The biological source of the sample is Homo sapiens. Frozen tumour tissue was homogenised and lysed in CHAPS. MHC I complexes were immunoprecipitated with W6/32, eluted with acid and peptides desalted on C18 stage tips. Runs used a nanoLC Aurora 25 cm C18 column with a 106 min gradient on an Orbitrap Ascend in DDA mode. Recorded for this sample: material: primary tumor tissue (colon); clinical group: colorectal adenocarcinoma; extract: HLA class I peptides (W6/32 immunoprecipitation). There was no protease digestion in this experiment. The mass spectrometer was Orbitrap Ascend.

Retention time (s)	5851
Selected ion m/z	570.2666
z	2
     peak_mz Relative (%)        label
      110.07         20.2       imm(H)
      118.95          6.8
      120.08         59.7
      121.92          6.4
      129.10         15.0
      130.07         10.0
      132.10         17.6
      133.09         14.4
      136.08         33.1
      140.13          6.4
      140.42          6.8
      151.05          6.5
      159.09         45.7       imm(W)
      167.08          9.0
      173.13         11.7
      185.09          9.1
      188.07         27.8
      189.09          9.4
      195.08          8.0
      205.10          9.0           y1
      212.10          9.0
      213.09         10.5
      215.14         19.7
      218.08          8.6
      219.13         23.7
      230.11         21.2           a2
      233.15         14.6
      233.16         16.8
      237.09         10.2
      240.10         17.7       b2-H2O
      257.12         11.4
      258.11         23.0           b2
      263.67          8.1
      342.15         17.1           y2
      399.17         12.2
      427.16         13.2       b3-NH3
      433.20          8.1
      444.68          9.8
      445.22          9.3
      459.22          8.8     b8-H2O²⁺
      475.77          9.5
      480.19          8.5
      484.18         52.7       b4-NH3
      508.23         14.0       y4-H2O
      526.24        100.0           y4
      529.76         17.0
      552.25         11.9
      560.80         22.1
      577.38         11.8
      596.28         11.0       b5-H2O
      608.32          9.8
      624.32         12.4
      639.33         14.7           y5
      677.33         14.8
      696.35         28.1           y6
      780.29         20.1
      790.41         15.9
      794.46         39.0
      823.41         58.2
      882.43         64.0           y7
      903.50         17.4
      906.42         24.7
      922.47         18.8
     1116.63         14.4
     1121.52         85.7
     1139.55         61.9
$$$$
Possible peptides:
* QEWGLPSHW [99%]
PTMs: none | Precursor mass error: -0.8 ppm | Explained intensity: 34% | Backbone bonds with an ion: 6 of 8 | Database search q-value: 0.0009 | Species: Homo sapiens | Precursor neutral mass: 1138.519 Da | Residues the ladder does not order: Q1-E2, P6-S7